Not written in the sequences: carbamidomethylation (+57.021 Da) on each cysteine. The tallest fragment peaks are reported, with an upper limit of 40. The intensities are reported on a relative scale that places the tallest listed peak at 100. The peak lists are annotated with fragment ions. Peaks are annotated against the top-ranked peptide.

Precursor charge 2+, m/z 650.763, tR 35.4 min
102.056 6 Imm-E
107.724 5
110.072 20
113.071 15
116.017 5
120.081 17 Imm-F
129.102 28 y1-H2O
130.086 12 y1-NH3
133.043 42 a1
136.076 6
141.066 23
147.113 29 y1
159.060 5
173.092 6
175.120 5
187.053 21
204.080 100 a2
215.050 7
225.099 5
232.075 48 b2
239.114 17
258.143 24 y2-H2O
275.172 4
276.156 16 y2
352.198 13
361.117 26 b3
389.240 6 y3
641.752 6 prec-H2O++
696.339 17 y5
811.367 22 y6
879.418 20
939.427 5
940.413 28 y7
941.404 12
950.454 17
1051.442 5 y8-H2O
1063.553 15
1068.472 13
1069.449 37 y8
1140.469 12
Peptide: CAEEN(deam)CFIQ(deam)K
Match probability: 0.99
Monoisotopic mass: 1299.5111 Da; Share of listed intensity explained: 65%; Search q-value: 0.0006; Source protein: Complement C3 (C3, P01024); Position in protein: 1513-1522; Observed mass: 1299.511 Da

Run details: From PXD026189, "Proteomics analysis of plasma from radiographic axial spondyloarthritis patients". Species sampled: Homo sapiens. The sample: material: depleted plasma; treatment: adalimumab; clinical group: axial spondyloarthritis, non-responder. Digested with trypsin. The data come from Q Exactive HF.